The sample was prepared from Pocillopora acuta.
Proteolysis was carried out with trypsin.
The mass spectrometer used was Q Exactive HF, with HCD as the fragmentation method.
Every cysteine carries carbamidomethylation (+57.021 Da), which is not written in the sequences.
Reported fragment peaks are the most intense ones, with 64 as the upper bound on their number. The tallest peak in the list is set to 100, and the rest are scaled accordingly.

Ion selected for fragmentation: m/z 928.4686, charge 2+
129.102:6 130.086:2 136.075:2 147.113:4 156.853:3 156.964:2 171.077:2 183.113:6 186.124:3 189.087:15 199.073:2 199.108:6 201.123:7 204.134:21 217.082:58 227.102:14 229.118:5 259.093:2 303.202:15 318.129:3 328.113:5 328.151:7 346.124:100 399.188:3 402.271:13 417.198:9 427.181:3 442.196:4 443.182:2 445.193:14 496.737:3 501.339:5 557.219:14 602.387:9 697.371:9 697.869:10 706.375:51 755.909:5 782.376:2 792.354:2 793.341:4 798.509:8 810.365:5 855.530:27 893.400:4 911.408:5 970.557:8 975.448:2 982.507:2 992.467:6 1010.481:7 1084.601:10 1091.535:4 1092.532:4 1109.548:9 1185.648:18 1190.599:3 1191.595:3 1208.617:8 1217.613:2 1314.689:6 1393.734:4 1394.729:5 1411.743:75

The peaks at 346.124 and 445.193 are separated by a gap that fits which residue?
Spacing 99.069 -> valine (V), residue mass 99.068.

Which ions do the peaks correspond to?
y1-H2O (129.102); y1-NH3 (130.086); y1 (147.113); internal VT-H2O (183.113); y2-H2O (186.124); a2 (189.087); b2-H2O (199.073); internal PE-CO (199.108); internal VT (201.123); y2 (204.134); b2 (217.082); internal PE (227.102); internal EV (229.118); internal EE (259.093); y3 (303.202); a3 (318.129); b3-H2O (328.113); internal PET (328.151); b3 (346.124); y4 (402.271); a4 (417.198); b4-H2O (427.181); internal PETN (442.196); b4 (445.193); y5 (501.339); internal PETND (557.219); y6 (602.387); y14-H2O++ (697.371); y14-H2O++ isotope (697.869); y14++ (706.375); y15++ (755.909); y8 (798.509); y9 (855.530); y10 (970.557); y11 (1084.601); y12 (1185.648); y13 (1314.689); y14-H2O (1393.734); y14-H2O isotope (1394.729); y14 (1411.743)

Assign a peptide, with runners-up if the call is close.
{"SEEVPETNDGPVTVVVGK": "confident"}

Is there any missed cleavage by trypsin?
No site was missed.